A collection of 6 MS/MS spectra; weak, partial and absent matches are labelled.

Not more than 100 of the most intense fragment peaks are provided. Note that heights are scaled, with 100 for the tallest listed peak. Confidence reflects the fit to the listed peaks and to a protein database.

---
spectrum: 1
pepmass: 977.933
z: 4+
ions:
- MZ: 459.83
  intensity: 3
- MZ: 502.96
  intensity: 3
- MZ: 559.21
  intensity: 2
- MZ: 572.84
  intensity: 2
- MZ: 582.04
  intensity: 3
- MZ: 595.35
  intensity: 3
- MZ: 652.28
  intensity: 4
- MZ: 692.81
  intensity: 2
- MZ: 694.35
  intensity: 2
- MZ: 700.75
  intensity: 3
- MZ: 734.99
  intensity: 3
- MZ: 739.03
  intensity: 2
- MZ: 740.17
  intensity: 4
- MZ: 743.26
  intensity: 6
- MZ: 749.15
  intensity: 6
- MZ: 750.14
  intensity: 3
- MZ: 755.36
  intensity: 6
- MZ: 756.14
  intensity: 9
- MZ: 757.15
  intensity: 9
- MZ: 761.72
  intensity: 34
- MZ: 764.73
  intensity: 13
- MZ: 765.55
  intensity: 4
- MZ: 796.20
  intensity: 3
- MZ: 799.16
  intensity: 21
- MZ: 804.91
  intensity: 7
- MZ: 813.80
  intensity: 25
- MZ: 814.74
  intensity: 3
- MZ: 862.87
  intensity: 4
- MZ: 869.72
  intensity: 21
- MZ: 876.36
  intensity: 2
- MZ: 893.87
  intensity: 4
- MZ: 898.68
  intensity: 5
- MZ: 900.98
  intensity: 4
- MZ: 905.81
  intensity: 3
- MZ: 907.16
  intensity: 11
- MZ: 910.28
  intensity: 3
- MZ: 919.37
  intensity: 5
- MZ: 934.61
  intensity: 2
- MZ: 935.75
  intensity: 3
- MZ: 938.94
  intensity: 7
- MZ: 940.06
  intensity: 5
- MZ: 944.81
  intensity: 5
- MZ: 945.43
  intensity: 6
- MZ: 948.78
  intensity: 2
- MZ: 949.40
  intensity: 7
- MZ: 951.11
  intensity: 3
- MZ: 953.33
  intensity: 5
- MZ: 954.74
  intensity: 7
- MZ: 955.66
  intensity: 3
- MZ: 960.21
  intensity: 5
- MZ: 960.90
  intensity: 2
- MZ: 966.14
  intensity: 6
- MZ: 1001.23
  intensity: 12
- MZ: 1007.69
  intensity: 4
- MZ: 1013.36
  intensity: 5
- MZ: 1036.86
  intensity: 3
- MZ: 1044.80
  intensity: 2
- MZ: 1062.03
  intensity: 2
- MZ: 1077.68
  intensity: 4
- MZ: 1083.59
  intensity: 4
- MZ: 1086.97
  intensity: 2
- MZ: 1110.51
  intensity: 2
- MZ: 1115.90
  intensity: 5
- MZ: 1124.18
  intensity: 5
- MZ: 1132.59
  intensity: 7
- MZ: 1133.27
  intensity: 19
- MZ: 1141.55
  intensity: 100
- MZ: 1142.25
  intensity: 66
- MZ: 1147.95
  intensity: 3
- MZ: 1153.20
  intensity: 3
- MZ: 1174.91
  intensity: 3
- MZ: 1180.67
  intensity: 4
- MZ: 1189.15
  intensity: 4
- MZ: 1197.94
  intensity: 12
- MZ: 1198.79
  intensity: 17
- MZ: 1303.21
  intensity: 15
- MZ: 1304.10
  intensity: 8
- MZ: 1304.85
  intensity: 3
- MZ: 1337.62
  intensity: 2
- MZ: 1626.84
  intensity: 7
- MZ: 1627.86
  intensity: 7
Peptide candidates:
  SDS(+79.97)PPPPLGFNNPLLPLANTYDDDDEEEENEQKK at M+1 (70%)
  S(+79.97)DSPPPPLGFNNPLLPLANTYDDDDEEEENEQKK at M+1 (15%)
Positional isomers that this scan does not fully resolve.
Peaks accounted for (first sequence): y_19 3+ at 761.72; y_20 3+ at 799.16; b_15 2+ or b_16-H3PO4 2+ at 813.80; y_23 3+ at 907.16; y_16 2+ at 1001.23; b_20 2+ at 1062.03; y_19 2+ at 1141.55; y_20 2+ at 1197.94; y_22 2+ at 1303.21; b_15 at 1626.84; b_15 M+1 at 1627.86

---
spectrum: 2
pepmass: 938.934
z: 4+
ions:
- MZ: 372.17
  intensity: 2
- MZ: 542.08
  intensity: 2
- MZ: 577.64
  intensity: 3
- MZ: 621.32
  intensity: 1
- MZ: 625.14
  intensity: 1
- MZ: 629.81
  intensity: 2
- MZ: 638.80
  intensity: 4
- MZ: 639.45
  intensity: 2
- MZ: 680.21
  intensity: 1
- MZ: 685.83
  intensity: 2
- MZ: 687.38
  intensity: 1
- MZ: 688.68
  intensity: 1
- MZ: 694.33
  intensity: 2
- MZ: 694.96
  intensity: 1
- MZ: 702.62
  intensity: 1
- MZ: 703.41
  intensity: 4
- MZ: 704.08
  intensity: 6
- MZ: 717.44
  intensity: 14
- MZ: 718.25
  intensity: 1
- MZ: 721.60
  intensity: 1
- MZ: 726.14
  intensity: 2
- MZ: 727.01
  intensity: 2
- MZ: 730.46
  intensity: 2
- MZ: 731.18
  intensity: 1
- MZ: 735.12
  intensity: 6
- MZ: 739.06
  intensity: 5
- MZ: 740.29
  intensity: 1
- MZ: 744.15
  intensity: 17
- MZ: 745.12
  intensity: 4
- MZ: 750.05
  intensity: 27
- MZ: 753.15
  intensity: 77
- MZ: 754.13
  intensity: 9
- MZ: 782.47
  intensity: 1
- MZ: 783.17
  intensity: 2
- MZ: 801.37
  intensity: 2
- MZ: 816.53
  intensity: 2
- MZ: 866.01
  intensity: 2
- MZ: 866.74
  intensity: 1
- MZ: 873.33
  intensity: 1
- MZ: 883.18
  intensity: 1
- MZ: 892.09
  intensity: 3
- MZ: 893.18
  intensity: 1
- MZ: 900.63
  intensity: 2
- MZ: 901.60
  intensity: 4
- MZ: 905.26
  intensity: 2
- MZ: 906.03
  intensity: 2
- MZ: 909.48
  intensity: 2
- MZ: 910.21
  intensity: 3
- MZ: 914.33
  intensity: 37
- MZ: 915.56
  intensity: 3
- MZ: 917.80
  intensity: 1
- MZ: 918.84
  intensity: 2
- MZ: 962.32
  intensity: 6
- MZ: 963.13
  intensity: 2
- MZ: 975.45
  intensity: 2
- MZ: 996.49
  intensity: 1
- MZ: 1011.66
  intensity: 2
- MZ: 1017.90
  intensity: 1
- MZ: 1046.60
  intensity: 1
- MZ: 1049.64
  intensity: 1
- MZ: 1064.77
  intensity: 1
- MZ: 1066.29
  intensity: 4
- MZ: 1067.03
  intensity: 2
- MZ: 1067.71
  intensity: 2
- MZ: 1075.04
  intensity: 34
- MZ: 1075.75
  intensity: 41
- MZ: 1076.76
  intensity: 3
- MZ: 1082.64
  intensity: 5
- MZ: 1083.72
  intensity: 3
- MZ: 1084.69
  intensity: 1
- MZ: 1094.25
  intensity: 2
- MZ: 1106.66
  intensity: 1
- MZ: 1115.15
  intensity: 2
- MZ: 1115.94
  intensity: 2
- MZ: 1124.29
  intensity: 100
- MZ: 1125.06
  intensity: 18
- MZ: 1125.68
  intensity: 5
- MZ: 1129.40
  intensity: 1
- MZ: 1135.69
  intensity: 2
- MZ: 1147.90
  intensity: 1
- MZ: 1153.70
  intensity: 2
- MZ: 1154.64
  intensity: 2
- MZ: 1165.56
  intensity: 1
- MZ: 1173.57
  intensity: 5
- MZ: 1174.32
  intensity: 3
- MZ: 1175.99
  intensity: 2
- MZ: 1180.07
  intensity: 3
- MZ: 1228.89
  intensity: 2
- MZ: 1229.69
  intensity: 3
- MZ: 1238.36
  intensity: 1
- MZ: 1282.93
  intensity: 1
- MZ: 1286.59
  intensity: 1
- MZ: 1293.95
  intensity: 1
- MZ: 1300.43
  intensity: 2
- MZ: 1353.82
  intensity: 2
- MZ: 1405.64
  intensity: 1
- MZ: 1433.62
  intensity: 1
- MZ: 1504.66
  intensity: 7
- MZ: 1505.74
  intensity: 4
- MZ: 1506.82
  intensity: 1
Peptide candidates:
  KKTGGNTETETEEVPEAS(+79.97)EEEIEAPVQEEKPQK at M+2 (99%)
Calculated mass: 3749.7044 Da
Peaks accounted for: y_3 at 372.17; b_12 2+ at 638.80; b_13 2+ at 703.41; y_18 3+ at 717.44; y_19 3+ or y_20-H3PO4 3+ at 750.05; b_14 2+ at 753.15; b_8 at 816.53; b_16 2+ at 866.01; y_15 2+ at 892.09; b_17 2+ at 901.60; precursor-H3PO4 4+ at 914.33; y_17-H3PO4 2+ at 962.32; y_18 2+ at 1075.75; y_9 at 1082.64; y_9 M+1 at 1083.72; y_19 2+ at 1124.29; y_10 at 1153.70; y_10 M+1 at 1154.64; y_20 2+ at 1173.57; b_14 at 1504.66; b_14 M+1 at 1505.74

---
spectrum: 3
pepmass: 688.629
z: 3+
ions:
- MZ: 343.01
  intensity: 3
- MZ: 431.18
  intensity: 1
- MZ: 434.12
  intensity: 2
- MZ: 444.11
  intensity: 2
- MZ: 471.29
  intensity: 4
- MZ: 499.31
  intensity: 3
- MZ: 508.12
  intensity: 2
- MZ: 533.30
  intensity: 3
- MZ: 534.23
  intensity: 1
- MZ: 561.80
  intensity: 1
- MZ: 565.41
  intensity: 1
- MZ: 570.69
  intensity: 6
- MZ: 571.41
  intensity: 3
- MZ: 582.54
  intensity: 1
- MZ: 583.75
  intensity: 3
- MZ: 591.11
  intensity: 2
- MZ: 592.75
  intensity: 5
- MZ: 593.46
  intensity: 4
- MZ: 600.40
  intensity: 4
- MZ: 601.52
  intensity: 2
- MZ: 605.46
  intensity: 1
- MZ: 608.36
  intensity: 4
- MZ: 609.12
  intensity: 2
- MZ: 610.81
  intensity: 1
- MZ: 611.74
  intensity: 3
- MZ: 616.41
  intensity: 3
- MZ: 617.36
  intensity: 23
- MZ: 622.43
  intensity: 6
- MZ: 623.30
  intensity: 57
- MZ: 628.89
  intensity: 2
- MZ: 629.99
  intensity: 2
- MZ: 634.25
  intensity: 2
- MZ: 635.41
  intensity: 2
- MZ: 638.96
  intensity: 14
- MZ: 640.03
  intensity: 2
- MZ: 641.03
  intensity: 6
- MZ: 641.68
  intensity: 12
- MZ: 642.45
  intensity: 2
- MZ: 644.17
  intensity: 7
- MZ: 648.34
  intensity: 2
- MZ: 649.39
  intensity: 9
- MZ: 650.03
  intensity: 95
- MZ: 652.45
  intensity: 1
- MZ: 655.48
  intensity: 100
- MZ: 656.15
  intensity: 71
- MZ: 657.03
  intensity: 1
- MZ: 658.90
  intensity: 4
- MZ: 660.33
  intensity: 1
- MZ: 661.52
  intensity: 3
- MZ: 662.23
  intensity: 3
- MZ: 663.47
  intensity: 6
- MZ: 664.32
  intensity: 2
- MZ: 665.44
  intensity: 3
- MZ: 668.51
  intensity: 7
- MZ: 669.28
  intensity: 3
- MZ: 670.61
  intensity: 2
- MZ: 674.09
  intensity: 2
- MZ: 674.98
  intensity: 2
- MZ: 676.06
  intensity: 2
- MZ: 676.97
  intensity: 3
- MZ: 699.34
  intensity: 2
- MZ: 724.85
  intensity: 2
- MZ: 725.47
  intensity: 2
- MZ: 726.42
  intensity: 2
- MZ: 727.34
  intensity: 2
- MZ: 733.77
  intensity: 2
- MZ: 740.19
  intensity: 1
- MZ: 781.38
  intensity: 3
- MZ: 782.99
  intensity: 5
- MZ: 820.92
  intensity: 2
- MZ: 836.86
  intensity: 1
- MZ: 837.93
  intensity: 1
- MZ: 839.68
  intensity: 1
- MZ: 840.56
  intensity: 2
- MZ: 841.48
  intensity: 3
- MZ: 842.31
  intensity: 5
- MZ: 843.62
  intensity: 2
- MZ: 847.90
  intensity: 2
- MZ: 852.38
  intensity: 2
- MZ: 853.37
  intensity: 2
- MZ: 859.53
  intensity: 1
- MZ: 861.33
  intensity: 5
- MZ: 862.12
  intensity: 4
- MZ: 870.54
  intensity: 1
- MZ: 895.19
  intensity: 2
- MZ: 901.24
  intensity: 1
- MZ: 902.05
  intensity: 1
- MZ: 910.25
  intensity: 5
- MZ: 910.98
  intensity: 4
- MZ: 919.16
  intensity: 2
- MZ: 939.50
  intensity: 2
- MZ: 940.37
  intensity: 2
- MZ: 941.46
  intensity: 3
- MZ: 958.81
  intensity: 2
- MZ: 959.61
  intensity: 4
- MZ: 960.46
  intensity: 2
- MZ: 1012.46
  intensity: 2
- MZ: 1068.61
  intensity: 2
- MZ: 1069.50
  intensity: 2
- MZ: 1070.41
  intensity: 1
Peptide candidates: no reliable match

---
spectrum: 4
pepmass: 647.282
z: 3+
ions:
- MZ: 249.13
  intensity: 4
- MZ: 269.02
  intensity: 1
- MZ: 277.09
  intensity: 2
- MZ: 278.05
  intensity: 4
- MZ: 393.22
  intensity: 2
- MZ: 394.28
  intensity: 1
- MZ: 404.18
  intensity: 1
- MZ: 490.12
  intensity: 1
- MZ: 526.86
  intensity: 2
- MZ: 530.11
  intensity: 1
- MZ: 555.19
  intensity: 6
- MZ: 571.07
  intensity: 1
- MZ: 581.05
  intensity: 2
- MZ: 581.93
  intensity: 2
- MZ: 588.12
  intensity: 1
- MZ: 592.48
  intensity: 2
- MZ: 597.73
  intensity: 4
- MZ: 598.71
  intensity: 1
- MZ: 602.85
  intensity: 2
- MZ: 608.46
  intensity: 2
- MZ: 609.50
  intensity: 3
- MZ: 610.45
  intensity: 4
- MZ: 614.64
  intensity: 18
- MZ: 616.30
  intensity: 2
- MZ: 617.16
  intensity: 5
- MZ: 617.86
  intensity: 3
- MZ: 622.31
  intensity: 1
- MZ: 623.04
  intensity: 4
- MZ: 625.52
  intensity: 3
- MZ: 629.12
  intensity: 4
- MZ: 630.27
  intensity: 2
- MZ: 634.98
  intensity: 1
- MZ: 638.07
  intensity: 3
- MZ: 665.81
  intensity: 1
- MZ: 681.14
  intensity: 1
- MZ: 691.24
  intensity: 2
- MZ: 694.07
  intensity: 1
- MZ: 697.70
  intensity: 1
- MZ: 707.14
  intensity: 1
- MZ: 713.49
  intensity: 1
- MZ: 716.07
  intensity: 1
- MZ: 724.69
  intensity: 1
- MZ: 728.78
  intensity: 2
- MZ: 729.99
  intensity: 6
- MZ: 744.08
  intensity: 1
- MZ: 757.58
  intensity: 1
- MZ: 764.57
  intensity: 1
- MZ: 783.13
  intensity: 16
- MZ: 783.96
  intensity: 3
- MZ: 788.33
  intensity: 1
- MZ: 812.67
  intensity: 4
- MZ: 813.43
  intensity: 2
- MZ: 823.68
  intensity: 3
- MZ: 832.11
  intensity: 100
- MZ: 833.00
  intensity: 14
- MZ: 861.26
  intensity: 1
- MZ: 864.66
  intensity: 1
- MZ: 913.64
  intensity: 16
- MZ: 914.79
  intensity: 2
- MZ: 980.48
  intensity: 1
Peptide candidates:
  IYWEES(+79.97)SHDYGVFVK at M+1 (25%)
  IYWEESS(+79.97)HDYGVFVK at M+1 (25%)
Positional isomers that this scan does not fully resolve.
Peaks accounted for (first sequence): a_2 at 249.13; y_13 3+ at 555.19; y_11-H3PO4 2+ at 625.52; y_12-H2O 2+ at 729.99; y_13-H3PO4 2+ at 783.13; y_13 2+ at 832.11; y_14 2+ at 913.64

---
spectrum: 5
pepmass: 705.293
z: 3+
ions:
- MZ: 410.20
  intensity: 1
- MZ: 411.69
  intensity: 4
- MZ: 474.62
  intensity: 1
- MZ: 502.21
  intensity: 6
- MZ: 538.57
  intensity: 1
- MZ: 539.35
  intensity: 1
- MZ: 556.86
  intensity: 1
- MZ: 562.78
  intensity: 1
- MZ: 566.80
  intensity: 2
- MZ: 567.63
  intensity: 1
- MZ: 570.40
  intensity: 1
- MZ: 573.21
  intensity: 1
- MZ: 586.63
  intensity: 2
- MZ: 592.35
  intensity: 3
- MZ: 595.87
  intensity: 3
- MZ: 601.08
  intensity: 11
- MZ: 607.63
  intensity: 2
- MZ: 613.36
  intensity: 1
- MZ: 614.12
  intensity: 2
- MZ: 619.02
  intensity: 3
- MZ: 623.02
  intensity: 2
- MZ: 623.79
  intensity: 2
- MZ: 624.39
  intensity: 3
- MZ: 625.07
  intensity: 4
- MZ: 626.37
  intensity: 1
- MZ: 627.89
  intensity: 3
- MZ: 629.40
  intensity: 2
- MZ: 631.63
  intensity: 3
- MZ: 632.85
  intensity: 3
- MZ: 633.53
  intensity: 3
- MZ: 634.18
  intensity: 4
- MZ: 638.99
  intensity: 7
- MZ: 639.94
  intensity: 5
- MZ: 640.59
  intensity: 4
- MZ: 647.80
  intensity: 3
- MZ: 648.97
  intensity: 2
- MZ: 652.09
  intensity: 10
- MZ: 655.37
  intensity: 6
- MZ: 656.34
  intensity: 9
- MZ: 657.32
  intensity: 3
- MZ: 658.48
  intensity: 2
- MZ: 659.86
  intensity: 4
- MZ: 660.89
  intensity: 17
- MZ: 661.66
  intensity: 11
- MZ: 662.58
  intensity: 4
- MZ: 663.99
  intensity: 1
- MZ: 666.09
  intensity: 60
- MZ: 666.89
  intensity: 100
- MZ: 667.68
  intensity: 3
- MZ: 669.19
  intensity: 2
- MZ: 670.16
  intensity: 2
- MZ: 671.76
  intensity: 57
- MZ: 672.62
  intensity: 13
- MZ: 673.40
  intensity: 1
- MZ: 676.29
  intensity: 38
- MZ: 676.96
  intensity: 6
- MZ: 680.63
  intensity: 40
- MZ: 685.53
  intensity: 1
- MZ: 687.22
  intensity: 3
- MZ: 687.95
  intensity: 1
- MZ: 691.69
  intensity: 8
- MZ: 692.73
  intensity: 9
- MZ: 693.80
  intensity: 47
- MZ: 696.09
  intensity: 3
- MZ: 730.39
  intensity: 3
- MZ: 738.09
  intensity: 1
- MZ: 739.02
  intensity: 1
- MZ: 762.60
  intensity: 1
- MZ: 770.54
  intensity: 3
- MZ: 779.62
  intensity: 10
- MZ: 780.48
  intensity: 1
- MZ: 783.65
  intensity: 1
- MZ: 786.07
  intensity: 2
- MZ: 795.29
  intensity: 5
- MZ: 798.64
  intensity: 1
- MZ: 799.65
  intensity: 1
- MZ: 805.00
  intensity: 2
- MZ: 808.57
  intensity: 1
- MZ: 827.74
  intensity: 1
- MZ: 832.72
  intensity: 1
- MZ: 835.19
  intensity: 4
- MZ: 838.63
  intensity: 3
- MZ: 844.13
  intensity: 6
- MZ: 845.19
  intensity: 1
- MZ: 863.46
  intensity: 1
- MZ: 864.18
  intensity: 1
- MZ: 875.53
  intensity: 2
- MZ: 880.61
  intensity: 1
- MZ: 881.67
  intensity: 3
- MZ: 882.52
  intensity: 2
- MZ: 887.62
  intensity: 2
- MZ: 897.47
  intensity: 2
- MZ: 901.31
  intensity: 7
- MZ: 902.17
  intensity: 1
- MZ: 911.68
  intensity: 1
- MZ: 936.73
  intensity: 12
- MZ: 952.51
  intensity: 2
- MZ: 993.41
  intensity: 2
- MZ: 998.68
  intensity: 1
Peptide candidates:
  QLANES(+79.97)EEET(+79.97)PKSHPTR at M+1 (20%)
  QLANES(+79.97)EEETPKS(+79.97)HPTR at M+1 (15%)
  QLANES(+79.97)EEETPKSHPT(+79.97)R at M+1 (10%)
Positional isomers that this scan does not fully resolve.
Peaks accounted for (first sequence): y_14 3+ at 601.08; y_12 2+ at 779.62; y_15 2+ at 936.73

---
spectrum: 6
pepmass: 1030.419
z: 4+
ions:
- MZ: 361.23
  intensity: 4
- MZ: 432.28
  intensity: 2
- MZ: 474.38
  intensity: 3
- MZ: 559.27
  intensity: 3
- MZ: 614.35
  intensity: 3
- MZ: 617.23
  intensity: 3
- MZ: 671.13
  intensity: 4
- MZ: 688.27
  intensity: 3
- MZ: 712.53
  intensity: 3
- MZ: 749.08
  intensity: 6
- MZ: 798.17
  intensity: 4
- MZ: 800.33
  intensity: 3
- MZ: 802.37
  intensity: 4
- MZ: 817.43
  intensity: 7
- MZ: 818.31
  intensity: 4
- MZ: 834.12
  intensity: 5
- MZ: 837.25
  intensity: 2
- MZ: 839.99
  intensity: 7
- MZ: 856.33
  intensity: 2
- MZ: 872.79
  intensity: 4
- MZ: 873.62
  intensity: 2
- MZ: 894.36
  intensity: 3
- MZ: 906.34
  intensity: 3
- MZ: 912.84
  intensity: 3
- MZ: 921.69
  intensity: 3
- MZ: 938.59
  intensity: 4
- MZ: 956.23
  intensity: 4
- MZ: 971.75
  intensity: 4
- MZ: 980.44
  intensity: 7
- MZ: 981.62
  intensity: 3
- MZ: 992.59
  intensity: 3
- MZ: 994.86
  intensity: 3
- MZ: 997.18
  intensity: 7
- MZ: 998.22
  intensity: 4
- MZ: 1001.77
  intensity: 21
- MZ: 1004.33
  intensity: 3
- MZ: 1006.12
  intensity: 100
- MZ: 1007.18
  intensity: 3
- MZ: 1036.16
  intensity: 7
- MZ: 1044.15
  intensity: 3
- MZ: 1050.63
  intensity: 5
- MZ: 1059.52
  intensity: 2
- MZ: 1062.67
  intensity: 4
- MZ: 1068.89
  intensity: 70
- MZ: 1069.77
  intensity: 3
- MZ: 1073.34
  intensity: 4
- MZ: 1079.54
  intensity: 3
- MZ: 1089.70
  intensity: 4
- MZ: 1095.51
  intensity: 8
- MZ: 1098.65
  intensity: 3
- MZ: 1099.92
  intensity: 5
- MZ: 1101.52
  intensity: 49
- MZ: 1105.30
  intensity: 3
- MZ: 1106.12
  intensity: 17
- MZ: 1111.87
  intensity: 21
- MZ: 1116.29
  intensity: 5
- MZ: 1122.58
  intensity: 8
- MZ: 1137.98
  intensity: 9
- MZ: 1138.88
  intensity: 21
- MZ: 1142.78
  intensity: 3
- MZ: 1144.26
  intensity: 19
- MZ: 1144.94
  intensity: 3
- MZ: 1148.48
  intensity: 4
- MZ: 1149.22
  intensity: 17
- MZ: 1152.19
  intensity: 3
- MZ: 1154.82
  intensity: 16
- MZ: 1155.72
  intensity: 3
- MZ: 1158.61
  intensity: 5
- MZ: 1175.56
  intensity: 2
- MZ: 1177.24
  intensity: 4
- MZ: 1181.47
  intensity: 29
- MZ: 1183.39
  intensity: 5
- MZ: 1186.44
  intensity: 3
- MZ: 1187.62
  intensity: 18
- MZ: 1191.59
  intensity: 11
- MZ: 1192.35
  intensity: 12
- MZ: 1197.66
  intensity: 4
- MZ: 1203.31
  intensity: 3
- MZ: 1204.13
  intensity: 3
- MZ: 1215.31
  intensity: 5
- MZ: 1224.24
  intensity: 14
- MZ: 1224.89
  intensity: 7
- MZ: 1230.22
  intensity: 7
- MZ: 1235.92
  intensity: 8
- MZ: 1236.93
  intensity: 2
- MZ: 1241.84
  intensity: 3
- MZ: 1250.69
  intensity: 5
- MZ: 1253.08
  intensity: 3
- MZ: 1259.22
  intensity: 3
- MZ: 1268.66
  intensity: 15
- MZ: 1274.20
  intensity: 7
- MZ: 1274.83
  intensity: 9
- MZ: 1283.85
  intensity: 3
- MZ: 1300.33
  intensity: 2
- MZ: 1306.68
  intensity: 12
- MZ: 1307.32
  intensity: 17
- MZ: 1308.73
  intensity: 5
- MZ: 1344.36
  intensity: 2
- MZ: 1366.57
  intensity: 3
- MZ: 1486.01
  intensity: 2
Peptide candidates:
  AEDDQEEPDFEVVDKGVEFDDDLETEKS(+79.97)DGT(+79.97)IGER at M+1 (70%)
  AEDDQEEPDFEVVDKGVEFDDDLET(+79.97)EKSDGT(+79.97)IGER at M+1 (15%)
  AEDDQEEPDFEVVDKGVEFDDDLET(+79.97)EKS(+79.97)DGTIGER at M+1 (15%)
Positional isomers that this scan does not fully resolve.
Peaks accounted for (first sequence): y_3 at 361.23; y_4 at 474.38; b_5 at 559.27; y_6-H3PO4 at 614.35; b_6 at 688.27; b_7 at 817.43; b_7 M+1 at 818.31; precursor-H3PO4 4+ at 1006.12; y_27 3+ at 1068.89; y_28 3+ at 1101.52; y_29-H3PO4 3+ at 1111.87; y_29 3+ at 1144.26; y_19-H2O 2+ or b_30-H2O 3+ at 1149.22; y_30 3+ at 1187.62; y_32 3+ at 1268.66; y_33 3+ at 1306.68

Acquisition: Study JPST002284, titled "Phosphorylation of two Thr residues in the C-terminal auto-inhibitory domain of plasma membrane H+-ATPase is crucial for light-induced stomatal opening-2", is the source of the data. The sample derives from Arabidopsis thaliana. Phosphoproteome analysis of Arabidopsis guard cell protoplasts from wild type and phot1-5 phot2-1 mutant, kept under red light with or without a blue light pulse. The aim is to find which H+-ATPase sites are phosphorylated in response to blue light in a phototropin-dependent way. Guard cell protoplasts, TCA precipitation, urea lysis, reduction/alkylation, Lys-C/trypsin digestion, HAMMOC titania phosphopeptide enrichment, nanoLC C18 (80 min gradient), LTQ-Orbitrap DDA. Protease: trypsin. Note that the instrument was LTQ Orbitrap. Low-resolution MS/MS; allow 0.5 m/z on fragment masses.